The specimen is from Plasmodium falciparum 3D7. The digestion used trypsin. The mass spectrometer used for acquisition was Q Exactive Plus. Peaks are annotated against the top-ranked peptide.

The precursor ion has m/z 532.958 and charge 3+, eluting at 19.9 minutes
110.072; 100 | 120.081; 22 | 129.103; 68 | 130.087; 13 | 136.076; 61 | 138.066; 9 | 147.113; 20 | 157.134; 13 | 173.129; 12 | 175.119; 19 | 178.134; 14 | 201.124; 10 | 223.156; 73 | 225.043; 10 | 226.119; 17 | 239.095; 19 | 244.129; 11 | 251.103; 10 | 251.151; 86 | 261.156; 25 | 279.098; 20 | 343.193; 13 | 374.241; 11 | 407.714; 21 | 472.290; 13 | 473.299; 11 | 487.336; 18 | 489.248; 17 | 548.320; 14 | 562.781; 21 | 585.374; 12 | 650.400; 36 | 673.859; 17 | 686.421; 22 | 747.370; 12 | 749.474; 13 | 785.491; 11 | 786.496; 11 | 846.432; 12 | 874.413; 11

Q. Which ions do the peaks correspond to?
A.
110.072,imm. H
120.081,imm. F
129.103,y1-H2O
130.087,y1-NH3
136.076,imm. Y
147.113,y1
173.129,internal SL-CO
201.124,internal SL
223.156,a2
244.129,y2-NH3
251.151,b2
261.156,y2
343.193,b6(2+)
374.241,y3
407.714,b7(2+)
489.248,b8(2+)
548.320,b5
562.781,b9(2+)
673.859,y11(2+)

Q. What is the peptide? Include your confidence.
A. HLPSLHEYFVLNK
ID confidence: confident, 99%

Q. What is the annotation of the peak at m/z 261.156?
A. What appears at m/z 261.156 is y2, namely the last 2 residues (NK), charge 1+.

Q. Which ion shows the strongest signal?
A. At m/z 110.072: imm. H, corresponding to the immonium ion of histidine.

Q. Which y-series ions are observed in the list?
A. y1, y2, y3 and y11.

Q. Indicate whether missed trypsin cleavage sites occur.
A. The peptide contains none.